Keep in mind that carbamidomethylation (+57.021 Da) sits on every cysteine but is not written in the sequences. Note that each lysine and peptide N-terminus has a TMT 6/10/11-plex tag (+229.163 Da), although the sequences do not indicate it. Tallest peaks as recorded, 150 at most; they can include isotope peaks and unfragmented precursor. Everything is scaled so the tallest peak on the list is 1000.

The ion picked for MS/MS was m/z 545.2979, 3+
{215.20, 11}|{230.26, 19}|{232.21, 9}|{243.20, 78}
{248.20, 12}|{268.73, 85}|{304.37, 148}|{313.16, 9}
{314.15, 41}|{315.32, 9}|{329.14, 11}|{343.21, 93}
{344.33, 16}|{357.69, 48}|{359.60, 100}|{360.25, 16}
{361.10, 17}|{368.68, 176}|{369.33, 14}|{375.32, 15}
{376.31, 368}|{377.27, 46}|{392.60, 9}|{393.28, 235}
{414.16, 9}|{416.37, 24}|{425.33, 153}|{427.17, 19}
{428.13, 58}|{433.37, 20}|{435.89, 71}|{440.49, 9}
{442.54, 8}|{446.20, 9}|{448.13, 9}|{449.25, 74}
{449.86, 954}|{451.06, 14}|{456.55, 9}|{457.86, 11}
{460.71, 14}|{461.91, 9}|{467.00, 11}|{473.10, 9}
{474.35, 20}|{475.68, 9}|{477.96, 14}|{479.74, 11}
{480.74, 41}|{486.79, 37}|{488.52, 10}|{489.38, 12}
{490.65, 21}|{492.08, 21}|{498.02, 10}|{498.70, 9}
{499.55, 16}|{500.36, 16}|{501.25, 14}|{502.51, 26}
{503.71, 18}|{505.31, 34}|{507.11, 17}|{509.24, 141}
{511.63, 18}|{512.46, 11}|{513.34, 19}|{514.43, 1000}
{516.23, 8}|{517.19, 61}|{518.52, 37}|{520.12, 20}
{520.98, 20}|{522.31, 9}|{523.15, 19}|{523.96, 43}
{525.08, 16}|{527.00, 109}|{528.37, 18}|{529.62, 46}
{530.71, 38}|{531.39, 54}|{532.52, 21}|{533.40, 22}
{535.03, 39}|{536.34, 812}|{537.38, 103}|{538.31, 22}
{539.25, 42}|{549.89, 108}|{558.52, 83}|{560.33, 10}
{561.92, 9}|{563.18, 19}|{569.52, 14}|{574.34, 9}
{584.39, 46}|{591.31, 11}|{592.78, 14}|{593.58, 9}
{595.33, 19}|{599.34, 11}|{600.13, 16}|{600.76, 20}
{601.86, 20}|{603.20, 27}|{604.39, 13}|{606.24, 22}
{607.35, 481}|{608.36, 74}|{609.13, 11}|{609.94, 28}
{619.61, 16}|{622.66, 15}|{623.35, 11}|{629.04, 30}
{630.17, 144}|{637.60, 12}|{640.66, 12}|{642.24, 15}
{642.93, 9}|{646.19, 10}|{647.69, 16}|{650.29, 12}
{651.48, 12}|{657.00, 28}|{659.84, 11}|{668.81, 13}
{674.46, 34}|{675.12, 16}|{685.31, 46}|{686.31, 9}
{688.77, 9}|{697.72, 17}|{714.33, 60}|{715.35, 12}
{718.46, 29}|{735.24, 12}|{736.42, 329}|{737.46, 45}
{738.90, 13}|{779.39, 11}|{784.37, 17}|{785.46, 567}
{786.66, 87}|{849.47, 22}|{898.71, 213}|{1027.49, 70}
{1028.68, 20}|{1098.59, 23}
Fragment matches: 268.73 (y2++), 304.37 (y3++), 343.21 (b1), 357.69 (b5++), 368.68 (y4++), 376.31 (y1), 377.27 (y1 isotope), 393.28 (b6++), 425.33 (y5++), 449.86 (b7++), 505.31 (b8-H2O++), 509.24 (y8-NH3++ or y8-H2O++), 514.43 (b8++), 536.34 (y2), 537.38 (y2 isotope), 549.89 (b9++), 607.35 (y3), 608.36 (y3 isotope), 630.17 (b10++), 714.33 (b5), 715.35 (b5 isotope), 718.46 (y4-H2O), 736.42 (y4), 737.46 (y4 isotope), 785.46 (b6), 786.66 (b6 isotope), 849.47 (y5), 1027.49 (b8), 1028.68 (b8 isotope), 1098.59 (b9)
Rank 1: LPCGGAIEACK - 99%
Modified residues: only the fixed ones; Calculated mass: 1632.8733 Da; Mass error: -0.9 ppm; Explained intensity: 70%; Bond coverage: 7 of 10; Measured neutral mass: 1632.872 Da

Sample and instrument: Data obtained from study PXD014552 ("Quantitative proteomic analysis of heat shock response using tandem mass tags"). Origin (species): Saccharomyces cerevisiae. Sample details: run type: fraction series; method: TMT 2-plex, multinotch SPS-MS3, Orbitrap Fusion; fraction: super-fraction 6. Fragment masses are of low resolution, good to about 0.5 m/z.